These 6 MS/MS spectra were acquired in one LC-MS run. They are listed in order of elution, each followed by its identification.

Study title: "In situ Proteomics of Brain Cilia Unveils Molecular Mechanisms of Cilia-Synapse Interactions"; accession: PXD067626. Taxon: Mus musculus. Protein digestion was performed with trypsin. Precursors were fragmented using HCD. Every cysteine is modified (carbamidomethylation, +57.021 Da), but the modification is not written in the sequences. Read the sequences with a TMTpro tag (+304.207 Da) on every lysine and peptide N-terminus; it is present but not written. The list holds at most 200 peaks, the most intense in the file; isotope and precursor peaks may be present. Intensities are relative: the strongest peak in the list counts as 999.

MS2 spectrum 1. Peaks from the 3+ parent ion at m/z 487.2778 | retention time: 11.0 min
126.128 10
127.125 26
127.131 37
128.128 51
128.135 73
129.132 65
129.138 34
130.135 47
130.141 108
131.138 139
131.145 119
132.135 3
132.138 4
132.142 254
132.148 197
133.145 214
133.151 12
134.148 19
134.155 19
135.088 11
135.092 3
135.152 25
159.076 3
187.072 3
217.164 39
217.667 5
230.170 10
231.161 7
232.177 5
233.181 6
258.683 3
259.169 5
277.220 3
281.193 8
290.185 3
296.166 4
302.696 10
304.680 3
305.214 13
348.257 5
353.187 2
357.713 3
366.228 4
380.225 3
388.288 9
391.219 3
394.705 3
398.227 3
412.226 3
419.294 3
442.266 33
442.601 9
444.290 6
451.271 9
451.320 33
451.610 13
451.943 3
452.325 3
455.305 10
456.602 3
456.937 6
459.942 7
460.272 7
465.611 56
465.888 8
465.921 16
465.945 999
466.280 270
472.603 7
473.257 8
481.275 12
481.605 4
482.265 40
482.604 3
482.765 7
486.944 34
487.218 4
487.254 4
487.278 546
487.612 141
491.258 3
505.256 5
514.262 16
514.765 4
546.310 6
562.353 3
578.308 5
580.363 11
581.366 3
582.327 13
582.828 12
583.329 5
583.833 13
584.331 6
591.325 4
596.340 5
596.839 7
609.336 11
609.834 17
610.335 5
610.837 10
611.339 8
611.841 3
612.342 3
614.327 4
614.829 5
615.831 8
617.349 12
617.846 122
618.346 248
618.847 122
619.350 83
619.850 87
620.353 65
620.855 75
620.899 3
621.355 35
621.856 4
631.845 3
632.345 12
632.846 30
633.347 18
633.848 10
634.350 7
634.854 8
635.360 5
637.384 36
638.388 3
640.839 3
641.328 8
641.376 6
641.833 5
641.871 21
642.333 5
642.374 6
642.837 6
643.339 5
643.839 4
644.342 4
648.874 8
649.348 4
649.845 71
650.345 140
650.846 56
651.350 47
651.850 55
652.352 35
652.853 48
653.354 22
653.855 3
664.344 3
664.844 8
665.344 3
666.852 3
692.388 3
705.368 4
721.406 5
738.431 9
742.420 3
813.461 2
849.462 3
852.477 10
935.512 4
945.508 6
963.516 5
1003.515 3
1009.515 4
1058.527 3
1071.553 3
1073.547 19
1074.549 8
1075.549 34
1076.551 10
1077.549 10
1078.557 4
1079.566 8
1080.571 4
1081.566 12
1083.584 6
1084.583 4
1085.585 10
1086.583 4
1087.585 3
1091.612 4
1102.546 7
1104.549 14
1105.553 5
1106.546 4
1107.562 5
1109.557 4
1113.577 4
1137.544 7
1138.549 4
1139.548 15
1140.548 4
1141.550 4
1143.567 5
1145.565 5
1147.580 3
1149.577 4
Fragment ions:
ion	m/z
y1+ +K	451.320
y2+ +E	580.363
y3+ +G	637.384
y4+ +T	738.431
y5+ +N	852.477
b1++ +R	231.161
b2++ +M[Oxidation]	304.680
b4++ +NT	412.226
b6+ +GE	1009.515
b6++	505.256
y2-H2O+	562.353
y4-NH3+	721.406
y6-CH4SO+	935.512
y6-H2O++	491.258
b2-NH3+	591.325
b2-NH3++	296.166
b3-NH3+	705.368
b3-NH3++	353.187
b6-CH4SO+	945.508
precursor-CH4SO+++	465.945
precursor-H2O+++	481.275
precursor+++	487.278
tag ion	305.214
reporter	126.128
reporter	127.125
reporter	127.131
reporter	128.128
reporter	128.135
reporter	129.132
reporter	129.138
reporter	130.135
reporter	130.141
reporter	131.138
reporter	131.145
reporter	132.135
reporter	132.138
reporter	132.142
reporter	132.148
reporter	133.145
reporter	133.151
reporter	134.148
reporter	134.155
reporter	135.152
y1+ iso1	452.325
precursor-CH4SO+++ iso1	466.280
precursor-H2O+++ iso1	481.605
precursor+++ iso1	487.612
y2+ iso1	581.366
y3+ iso1	638.388
Suggested sequence: RM[Oxidation]NTGEK
How sure: 90%
Error: +0.4 ppm
Protein's organism: Mus musculus
Precursor neutral mass: 1458.812 Da
Order not shown by the fragments: none

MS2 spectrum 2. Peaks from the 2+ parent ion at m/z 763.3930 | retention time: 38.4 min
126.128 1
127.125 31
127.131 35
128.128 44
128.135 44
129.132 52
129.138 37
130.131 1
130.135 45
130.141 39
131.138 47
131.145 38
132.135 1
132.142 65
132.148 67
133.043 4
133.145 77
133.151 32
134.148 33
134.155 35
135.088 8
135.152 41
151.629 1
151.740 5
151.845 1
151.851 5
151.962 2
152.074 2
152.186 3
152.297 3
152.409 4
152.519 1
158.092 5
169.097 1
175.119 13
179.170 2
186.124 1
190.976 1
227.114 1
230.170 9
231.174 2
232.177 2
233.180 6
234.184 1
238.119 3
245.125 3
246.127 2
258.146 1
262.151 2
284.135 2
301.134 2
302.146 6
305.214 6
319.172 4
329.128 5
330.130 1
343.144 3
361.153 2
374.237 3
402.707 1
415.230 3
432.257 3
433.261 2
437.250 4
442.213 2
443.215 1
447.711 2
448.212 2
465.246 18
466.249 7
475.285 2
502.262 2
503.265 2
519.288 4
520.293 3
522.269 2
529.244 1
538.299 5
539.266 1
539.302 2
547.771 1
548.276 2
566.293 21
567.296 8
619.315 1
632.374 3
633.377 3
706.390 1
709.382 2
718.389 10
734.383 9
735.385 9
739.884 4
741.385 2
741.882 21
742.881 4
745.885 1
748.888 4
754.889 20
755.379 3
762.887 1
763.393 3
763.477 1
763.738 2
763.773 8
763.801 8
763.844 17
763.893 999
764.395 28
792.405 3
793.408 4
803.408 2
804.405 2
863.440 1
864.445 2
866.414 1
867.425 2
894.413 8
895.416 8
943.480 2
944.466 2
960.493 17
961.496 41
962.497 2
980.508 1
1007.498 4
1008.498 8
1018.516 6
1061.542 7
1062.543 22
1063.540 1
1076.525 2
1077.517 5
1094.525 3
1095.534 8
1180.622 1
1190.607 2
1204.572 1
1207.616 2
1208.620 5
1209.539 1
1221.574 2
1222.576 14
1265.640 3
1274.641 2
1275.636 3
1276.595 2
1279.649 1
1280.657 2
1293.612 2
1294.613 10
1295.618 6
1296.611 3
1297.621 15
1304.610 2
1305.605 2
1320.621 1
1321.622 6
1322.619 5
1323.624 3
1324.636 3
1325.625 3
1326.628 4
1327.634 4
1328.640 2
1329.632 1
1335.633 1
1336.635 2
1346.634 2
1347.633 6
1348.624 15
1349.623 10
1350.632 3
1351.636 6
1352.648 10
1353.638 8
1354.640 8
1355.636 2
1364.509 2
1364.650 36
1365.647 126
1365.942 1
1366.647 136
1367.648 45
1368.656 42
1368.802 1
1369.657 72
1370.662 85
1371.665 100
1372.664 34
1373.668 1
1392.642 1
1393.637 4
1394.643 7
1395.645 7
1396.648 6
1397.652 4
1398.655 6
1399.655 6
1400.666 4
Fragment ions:
ion	m/z
y1+ +R	175.119
y2+ +S	262.151
y3+ +G	319.172
y4+ +L	432.257
y5+ +S	519.288
y6+ +I	632.374
y7+ +C	792.405
y8+ +A	863.440
y9+ +P	960.493
y10+ +T	1061.542
b1+ +C	465.246
b2+ +T	566.293
b4+ +PA	734.383
b5+ +C	894.413
b6+ +I	1007.498
b7+ +S	1094.525
b8+ +L	1207.616
y1-NH3+	158.092
y2-NH3+	245.125
y3-NH3+	302.146
y4-NH3+	415.230
y5-NH3+	502.262
y10-H2O++	522.269
b7-H2O+	1076.525
a1+	437.250
a2+	538.299
a4+	706.390
a5+	866.414
precursor++	763.393
immonium C(cam)	133.043
tag ion	305.214
reporter	126.128
reporter	127.125
reporter	127.131
reporter	128.128
reporter	128.135
reporter	129.132
reporter	129.138
reporter	130.131
reporter	130.135
reporter	130.141
reporter	131.138
reporter	131.145
reporter	132.135
reporter	132.142
reporter	132.148
reporter	133.145
reporter	133.151
reporter	134.148
reporter	134.155
reporter	135.152
b1+ iso1	466.249
y5-NH3+ iso1	503.265
y5+ iso1	520.293
a2+ iso1	539.302
b2+ iso1	567.296
b4+ iso1	735.385
b5+ iso1	895.416
Suggested sequence: CTPACISLGSR
How sure: 99%
Error: +0.1 ppm
Protein's organism: Mus musculus
Precursor neutral mass: 1524.771 Da
Order not shown by the fragments: none

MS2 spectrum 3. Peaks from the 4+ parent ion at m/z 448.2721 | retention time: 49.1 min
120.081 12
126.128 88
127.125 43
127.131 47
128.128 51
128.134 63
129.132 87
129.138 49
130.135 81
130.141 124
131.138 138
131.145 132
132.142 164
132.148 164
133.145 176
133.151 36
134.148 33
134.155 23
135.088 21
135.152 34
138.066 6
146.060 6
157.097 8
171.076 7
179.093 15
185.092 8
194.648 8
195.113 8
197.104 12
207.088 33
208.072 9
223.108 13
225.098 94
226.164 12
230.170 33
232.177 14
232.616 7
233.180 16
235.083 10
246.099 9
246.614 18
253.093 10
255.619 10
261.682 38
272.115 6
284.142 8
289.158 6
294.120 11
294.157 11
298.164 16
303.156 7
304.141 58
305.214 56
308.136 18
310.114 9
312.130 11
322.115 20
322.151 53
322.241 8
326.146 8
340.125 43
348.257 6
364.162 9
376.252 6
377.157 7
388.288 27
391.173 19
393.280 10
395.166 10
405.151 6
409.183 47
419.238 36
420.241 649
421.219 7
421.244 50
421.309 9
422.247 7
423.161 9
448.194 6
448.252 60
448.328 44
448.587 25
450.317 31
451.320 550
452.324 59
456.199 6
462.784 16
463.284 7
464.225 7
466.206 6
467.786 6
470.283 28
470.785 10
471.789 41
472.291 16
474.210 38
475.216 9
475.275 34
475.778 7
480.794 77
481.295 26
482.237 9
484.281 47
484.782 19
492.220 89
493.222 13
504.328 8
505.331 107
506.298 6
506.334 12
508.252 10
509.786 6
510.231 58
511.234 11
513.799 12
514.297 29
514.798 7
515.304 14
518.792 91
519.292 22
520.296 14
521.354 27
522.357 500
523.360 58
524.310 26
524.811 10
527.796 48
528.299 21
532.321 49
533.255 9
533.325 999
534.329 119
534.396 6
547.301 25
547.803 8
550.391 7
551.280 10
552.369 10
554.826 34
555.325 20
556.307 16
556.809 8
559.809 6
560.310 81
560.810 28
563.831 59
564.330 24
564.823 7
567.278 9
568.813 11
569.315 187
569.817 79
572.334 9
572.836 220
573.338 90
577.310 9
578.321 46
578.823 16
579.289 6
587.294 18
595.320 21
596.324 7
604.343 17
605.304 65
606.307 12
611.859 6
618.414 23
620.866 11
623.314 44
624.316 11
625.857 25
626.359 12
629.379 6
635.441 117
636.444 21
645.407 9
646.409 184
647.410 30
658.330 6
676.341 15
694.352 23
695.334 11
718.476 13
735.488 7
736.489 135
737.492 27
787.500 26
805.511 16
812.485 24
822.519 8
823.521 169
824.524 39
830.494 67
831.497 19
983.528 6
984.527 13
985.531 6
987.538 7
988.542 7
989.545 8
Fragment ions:
ion	m/z
y1+ +K	451.320
y1++	226.164
y2+ +A	522.357
y2++	261.682
y3+ +I	635.441
y4+ +T	736.489
y5+ +S	823.521
y6++ +H	480.794
y7++ +S	524.310
y8++ +P	572.836
y9++ +L	629.379
b1+ +D	420.241
b2+ +L	533.325
b3+ +L	646.409
b5+ +PS	830.494
b6++ +H	484.281
b7++ +S	527.796
b8++ +T	578.321
y4-H2O+	718.476
y5-H2O+	805.511
y6-H2O++	471.789
y8-H2O++	563.831
y9-NH3++	620.866
b5-H2O+	812.485
b6-H2O++	475.275
b7-H2O++	518.792
b8-H2O++	569.315
b9-H2O++	625.857
a2+	505.331
a3+	618.414
int PS-CO	157.097
int PS	185.092
int SH-CO	197.104
int SH-H2O	207.088
int SH	225.098
int SHS-H2O	294.120
int PSH-H2O	304.141
int HST-H2O	308.136
int SHS	312.130
int PSH	322.151
int HST	326.146
int PSHS	409.183
int PSHST	510.231
int PSHSTI	623.314
tag ion	305.214
reporter	126.128
reporter	127.125
reporter	127.131
reporter	128.128
reporter	128.134
reporter	129.132
reporter	129.138
reporter	130.135
reporter	130.141
reporter	131.138
reporter	131.145
reporter	132.142
reporter	132.148
reporter	133.145
reporter	133.151
reporter	134.148
reporter	134.155
reporter	135.152
b1+ iso1	421.244
b1+ iso2	422.247
y1+ iso1	452.324
y6-H2O++ iso1	472.291
b6-H2O++ iso1	475.778
y6++ iso1	481.295
b6++ iso1	484.782
a2+ iso1	506.334
int PSHST iso1	511.234
b7-H2O++ iso1	519.292
y2+ iso1	523.360
y7++ iso1	524.811
b7++ iso1	528.299
b2+ iso1	534.329
y8-H2O++ iso1	564.330
b8-H2O++ iso1	569.817
y8++ iso1	573.338
b8++ iso1	578.823
int PSHSTI iso1	624.316
b9-H2O++ iso1	626.359
y3+ iso1	636.444
b3+ iso1	647.410
y4+ iso1	737.492
y5+ iso1	824.524
b5+ iso1	831.497
Suggested sequence: DLLPSHSTIAK
How sure: 99%
Error: -0.1 ppm
Protein's organism: Mus musculus
Precursor neutral mass: 1789.059 Da
Order not shown by the fragments: none

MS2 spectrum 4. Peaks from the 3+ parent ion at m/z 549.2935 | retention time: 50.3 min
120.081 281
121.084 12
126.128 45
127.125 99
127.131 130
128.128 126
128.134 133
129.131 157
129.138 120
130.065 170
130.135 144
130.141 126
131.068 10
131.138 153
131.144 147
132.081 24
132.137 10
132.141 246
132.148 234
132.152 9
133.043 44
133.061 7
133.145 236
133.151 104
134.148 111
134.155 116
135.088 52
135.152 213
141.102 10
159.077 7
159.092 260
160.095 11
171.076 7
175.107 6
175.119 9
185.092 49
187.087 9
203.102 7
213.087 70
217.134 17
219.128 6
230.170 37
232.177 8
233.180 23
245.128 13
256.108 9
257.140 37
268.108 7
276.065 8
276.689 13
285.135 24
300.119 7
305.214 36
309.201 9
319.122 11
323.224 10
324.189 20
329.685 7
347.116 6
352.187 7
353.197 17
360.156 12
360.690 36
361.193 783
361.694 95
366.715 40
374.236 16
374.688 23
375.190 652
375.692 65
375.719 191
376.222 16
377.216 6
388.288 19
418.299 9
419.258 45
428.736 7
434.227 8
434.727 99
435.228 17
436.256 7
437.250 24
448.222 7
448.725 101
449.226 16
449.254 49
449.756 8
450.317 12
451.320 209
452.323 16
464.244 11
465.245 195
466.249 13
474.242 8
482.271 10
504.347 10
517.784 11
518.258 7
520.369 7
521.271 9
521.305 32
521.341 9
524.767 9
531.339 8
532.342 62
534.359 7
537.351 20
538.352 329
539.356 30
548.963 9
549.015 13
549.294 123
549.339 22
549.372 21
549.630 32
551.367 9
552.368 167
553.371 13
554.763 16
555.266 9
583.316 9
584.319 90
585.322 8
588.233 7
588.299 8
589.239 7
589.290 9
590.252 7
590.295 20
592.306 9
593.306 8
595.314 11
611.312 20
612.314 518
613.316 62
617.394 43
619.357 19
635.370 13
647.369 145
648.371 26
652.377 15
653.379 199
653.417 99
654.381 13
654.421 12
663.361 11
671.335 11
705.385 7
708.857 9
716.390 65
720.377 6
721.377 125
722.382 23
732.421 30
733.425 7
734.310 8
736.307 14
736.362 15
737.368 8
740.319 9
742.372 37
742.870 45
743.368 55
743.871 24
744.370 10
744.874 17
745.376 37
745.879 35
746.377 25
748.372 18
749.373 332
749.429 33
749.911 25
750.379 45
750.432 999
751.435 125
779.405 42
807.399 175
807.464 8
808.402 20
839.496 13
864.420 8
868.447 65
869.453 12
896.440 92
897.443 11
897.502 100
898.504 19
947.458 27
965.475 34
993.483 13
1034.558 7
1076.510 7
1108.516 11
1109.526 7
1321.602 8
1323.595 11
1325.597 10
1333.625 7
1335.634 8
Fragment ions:
ion	m/z
y1+ +K	451.320
y2+ +S	538.352
y3+ +D	653.379
y4+ +P	750.432
y4++	375.719
y5+ +F	897.502
y5++	449.254
y6+ +H	1034.558
y6++	517.784
b1+ +C	465.245
b2+ +F	612.314
b3+ +H	749.373
b3++	375.190
b4+ +F	896.440
b4++	448.725
b6+ +PD	1108.516
b6++	554.763
y3-H2O+	635.370
y4-H2O+	732.421
y4-H2O++	366.715
a1+	437.250
a2+	584.319
a3+	721.377
a4+	868.447
precursor+++	549.294
int PD-CO	185.092
int PD	213.087
int FP-CO	217.134
int FP	245.128
int FH-CO	257.140
int FH	285.135
int PDS	300.119
int FPD	360.156
immonium F	120.081
immonium C(cam)	133.043
tag ion	305.214
reporter	126.128
reporter	127.125
reporter	127.131
reporter	128.128
reporter	128.134
reporter	129.131
reporter	129.138
reporter	130.135
reporter	130.141
reporter	131.138
reporter	131.144
reporter	132.137
reporter	132.141
reporter	132.148
reporter	132.152
reporter	133.145
reporter	133.151
reporter	134.148
reporter	134.155
reporter	135.152
immonium F iso1	121.084
b3++ iso1	375.692
y4++ iso1	376.222
b4++ iso1	449.226
y5++ iso1	449.756
y1+ iso1	452.323
b1+ iso1	466.249
y2+ iso1	539.356
precursor+++ iso1	549.630
b6++ iso1	555.266
a2+ iso1	585.322
b2+ iso1	613.316
y3+ iso1	654.381
a3+ iso1	722.382
y4-H2O+ iso1	733.425
b3+ iso1	750.379
y4+ iso1	751.435
a4+ iso1	869.453
b4+ iso1	897.443
y5+ iso1	898.504
b6+ iso1	1109.526
Suggested sequence: CFHFPDSK
How sure: 99%
Error: +0.4 ppm
Protein's organism: Mus musculus
Precursor neutral mass: 1644.859 Da
Order not shown by the fragments: none

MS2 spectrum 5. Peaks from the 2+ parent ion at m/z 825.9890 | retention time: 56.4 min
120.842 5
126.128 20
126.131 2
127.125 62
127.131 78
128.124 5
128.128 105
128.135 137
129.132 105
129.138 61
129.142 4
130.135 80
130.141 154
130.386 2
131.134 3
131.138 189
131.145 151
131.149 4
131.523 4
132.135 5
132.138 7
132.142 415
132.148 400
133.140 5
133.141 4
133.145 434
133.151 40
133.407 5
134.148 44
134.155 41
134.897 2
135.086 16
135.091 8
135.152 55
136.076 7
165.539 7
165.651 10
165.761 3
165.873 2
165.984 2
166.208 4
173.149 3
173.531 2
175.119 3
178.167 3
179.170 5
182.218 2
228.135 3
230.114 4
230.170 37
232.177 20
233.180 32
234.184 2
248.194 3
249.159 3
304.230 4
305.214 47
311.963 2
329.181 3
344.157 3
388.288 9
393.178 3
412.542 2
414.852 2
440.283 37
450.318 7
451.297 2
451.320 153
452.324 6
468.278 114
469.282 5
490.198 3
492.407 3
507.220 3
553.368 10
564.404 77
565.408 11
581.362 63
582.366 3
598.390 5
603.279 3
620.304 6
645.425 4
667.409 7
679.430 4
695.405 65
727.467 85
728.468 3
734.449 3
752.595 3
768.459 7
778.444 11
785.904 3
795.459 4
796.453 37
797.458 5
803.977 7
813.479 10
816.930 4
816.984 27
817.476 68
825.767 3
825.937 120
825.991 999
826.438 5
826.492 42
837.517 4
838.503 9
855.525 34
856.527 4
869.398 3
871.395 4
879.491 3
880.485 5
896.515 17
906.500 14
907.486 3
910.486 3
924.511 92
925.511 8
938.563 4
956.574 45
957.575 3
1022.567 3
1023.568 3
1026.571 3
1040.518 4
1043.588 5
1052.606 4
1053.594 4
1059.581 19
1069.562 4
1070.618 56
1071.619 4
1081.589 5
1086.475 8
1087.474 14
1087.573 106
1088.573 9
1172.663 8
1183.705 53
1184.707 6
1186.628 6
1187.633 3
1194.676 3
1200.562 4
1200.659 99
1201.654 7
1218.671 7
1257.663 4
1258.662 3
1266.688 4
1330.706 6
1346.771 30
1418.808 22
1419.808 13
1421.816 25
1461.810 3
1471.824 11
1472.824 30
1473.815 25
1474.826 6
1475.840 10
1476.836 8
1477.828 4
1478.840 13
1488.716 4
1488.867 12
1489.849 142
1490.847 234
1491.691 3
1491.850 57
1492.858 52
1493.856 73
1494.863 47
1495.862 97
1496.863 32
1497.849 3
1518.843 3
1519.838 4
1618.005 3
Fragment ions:
ion	m/z
y1+ +K	451.320
y2+ +I	564.404
y3+ +Y	727.467
y4+ +Q	855.525
y5+ +T	956.574
y6+ +N	1070.618
y7+ +L	1183.705
b1+ +Y	468.278
b2+ +L	581.362
b3+ +N	695.405
b4+ +T	796.453
b5+ +Q	924.511
b6+ +Y	1087.573
b7+ +I	1200.659
y4-H2O+	837.517
y4-NH3+	838.503
y5-H2O+	938.563
y6-H2O+	1052.606
y6-NH3+	1053.594
b4-H2O+	778.444
b5-H2O+	906.500
b5-NH3+	907.486
b6-H2O+	1069.562
a1+	440.283
a2+	553.368
a3+	667.409
a4+	768.459
a5+	896.515
a6+	1059.581
a7+	1172.663
precursor-H2O++	816.984
precursor-NH3++	817.476
precursor++	825.991
int LN	228.135
int TQ	230.114
int LNT	329.181
int NTQ	344.157
int TQY	393.178
int NTQY	507.220
immonium Y	136.076
tag ion	305.214
reporter	126.128
reporter	126.131
reporter	127.125
reporter	127.131
reporter	128.124
reporter	128.128
reporter	128.135
reporter	129.132
reporter	129.138
reporter	129.142
reporter	130.135
reporter	130.141
reporter	131.134
reporter	131.138
reporter	131.145
reporter	131.149
reporter	132.135
reporter	132.138
reporter	132.142
reporter	132.148
reporter	133.140
reporter	133.141
reporter	133.145
reporter	133.151
reporter	134.148
reporter	134.155
reporter	135.152
y1+ iso1	452.324
b1+ iso1	469.282
y2+ iso1	565.408
b2+ iso1	582.366
y3+ iso1	728.468
b4+ iso1	797.458
precursor++ iso1	826.492
y4+ iso1	856.527
b5+ iso1	925.511
y5+ iso1	957.575
y6+ iso1	1071.619
b6+ iso1	1088.573
y7+ iso1	1184.707
b7+ iso1	1201.654
Suggested sequence: YLNTQYIK
How sure: 99%
Error: -0.2 ppm
Protein's organism: Mus musculus
Precursor neutral mass: 1649.963 Da
Order not shown by the fragments: none

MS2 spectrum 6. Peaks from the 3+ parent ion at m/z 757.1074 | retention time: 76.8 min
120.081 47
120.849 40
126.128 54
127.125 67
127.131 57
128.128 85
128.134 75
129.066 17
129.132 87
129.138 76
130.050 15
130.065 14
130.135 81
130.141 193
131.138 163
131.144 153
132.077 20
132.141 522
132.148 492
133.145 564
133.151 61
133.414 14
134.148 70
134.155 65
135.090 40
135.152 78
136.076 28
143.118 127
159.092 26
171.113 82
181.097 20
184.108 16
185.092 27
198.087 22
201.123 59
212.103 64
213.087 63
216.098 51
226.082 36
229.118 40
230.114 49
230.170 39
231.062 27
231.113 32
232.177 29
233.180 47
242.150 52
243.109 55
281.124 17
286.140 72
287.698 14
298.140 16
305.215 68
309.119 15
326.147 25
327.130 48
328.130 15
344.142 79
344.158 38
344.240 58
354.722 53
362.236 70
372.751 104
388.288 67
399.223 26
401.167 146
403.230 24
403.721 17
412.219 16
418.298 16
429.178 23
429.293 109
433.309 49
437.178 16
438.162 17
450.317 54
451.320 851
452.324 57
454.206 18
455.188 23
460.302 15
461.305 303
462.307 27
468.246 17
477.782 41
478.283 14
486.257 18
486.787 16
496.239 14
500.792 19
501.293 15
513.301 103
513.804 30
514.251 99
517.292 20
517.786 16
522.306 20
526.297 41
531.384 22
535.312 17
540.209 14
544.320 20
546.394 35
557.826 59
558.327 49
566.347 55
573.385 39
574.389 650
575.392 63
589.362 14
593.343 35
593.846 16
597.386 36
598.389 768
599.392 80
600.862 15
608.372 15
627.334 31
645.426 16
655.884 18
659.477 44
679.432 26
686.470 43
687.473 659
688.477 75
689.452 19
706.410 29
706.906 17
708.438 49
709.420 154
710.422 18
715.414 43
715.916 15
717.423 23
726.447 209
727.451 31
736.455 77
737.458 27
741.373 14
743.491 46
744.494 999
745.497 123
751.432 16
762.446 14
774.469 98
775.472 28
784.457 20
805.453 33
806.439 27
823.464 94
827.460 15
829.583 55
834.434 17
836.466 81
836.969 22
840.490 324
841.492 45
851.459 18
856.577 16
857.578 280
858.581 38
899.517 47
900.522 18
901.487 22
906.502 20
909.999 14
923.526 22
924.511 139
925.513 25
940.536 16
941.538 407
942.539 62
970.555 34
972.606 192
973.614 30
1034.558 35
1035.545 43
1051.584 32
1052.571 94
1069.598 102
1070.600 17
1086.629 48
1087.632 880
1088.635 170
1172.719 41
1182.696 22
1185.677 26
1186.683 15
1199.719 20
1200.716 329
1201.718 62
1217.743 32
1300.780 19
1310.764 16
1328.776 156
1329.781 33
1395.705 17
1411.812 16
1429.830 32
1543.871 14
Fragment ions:
ion	m/z
y1+ +K	451.320
y2+ +F	598.389
y3+ +Q	726.447
y4+ +N	840.490
y5+ +T	941.538
y6+ +Q	1069.598
b1+ +G	362.236
b2+ +V	461.305
b3+ +L	574.389
b4+ +L	687.473
b5+ +G	744.494
b6+ +I	857.578
b7+ +D	972.606
b8+ +D	1087.632
b9+ +L	1200.716
b10+ +Q	1328.776
b11+ +T	1429.830
b12+ +N	1543.871
y3-H2O+	708.438
y3-NH3+	709.420
y4-NH3+	823.464
y5-H2O+	923.526
y5-NH3+	924.511
y6-H2O+	1051.584
y6-NH3+	1052.571
y6-H2O++	526.297
y9-NH3+	1395.705
b10-H2O+	1310.764
b11-H2O+	1411.812
a2+	433.309
a3+	546.394
a4+	659.477
a6+	829.583
a9+	1172.719
a10+	1300.780
precursor-NH3+++	751.432
int LG-CO	143.118
int LG	171.113
int TN-H2O	198.087
int ID-CO	201.123
int QT-H2O	212.103
int TN	216.098
int ID	229.118
int QT	230.114
int DD	231.062
int LQ	242.150
int NQ	243.109
int GID	286.140
int QTN-H2O	326.147
int QTN	344.158
int LGID	399.223
int GIDD	401.167
immonium F	120.081
tag ion	305.215
reporter	126.128
reporter	127.125
reporter	127.131
reporter	128.128
reporter	128.134
reporter	129.132
reporter	129.138
reporter	130.135
reporter	130.141
reporter	131.138
reporter	131.144
reporter	132.141
reporter	132.148
reporter	133.145
reporter	133.151
reporter	134.148
reporter	134.155
reporter	135.152
y1+ iso1	452.324
b2+ iso1	462.307
b3+ iso1	575.392
y2+ iso1	599.392
b4+ iso1	688.477
y3-NH3+ iso1	710.422
y3+ iso1	727.451
b5+ iso1	745.497
y4+ iso1	841.492
b6+ iso1	858.581
y5-NH3+ iso1	925.513
y5+ iso1	942.539
b7+ iso1	973.614
y6+ iso1	1070.600
b8+ iso1	1088.635
b9+ iso1	1201.718
b10+ iso1	1329.781
Suggested sequence: GVLLGIDDLQTNQFK
How sure: 99%
Error: +1.3 ppm
Protein's organism: Mus musculus
Precursor neutral mass: 2268.300 Da
Order not shown by the fragments: none